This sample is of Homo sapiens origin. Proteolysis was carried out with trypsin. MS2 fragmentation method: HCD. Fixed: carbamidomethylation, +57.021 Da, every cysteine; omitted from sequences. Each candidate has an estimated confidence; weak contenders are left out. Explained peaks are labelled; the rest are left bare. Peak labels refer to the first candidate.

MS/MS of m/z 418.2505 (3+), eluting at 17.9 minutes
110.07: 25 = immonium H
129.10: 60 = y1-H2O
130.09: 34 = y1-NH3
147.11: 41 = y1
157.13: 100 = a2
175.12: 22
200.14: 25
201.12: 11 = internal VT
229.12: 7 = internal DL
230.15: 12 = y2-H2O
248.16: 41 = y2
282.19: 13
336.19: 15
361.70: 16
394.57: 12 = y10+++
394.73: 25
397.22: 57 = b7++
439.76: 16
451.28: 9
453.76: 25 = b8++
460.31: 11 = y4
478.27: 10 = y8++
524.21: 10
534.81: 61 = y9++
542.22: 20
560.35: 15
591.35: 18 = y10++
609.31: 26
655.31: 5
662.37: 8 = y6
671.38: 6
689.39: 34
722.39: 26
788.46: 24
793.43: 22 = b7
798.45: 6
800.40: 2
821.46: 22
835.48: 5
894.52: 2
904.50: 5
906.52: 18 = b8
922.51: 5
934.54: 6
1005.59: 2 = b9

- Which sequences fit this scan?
  AIIRHSDLVTK
Confidence: 0.99